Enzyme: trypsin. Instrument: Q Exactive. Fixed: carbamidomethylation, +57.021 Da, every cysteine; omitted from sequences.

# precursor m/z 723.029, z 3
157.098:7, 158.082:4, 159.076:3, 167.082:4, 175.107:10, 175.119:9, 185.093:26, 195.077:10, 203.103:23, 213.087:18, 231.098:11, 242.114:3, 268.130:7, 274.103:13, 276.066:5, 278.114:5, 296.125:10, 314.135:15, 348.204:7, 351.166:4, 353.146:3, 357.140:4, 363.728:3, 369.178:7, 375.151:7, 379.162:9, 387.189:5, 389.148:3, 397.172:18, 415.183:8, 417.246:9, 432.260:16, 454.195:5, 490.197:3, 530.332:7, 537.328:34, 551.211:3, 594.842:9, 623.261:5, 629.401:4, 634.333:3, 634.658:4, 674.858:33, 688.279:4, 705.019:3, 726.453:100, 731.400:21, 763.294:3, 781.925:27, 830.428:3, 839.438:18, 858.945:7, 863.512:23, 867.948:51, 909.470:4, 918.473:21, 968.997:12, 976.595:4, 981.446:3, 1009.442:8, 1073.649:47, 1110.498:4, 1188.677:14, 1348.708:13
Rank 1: ETTTGDTLCDPLHPVILER
Estimated probability: 0.99
Modified residues: only the fixed ones
Formula: C92H151N25O33S
Intensity explained: 78%
Cleavages seen: 16 of 18
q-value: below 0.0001
Order not shown by the fragments: E1-T2, L17-E18
Labelled peaks:
157.098:7 <?>, 158.082:4 <?>, 159.076:3 <int. TG>, 167.082:4 <?>, 175.107:10 <?>, 175.119:9 <y1>, 185.093:26 <?>, 195.077:10 <?>, 203.103:23 <a2>, 213.087:18 <b2-H2O>, 231.098:11 <b2>, 242.114:3 <?>, 268.130:7 <?>, 274.103:13 <int. TGD>, 276.066:5 <int. CD>, 278.114:5 <?>, 296.125:10 <?>, 314.135:15 <b3-H2O>, 348.204:7 <int. PLH>, 351.166:4 <?>, 353.146:3 <?>, 357.140:4 <?>, 363.728:3 <y6++>, 369.178:7 <?>, 375.151:7 <int. TTGD>, 379.162:9 <?>, 387.189:5 <int. GDTL>, 389.148:3 <int. LCD>, 397.172:18 <?>, 415.183:8 <b4-H2O>, 417.246:9 <y3>, 432.260:16 <y7++>, 454.195:5 <?>, 490.197:3 <int. DTLC>, 530.332:7 <y4>, 537.328:34 <y9++>, 551.211:3 <?>, 594.842:9 <y10++>, 623.261:5 <?>, 629.401:4 <y5>, 634.333:3 <?>, 634.658:4 <?>, 674.858:33 <y11++>, 688.279:4 <b7-H2O>, 705.019:3 <?>, 726.453:100 <y6>, 731.400:21 <y12++>, 763.294:3 <?>, 781.925:27 <y13++>, 830.428:3 <y14-H2O++>, 839.438:18 <y14++>, 858.945:7 <y15-H2O++>, 863.512:23 <y7>, 867.948:51 <y15++>, 909.470:4 <y16-H2O++>, 918.473:21 <y16++>, 968.997:12 <y17++>, 976.595:4 <y8>, 981.446:3 <?>, 1009.442:8 <?>, 1073.649:47 <y9>, 1110.498:4 <?>, 1188.677:14 <y10>, 1348.708:13 <y11>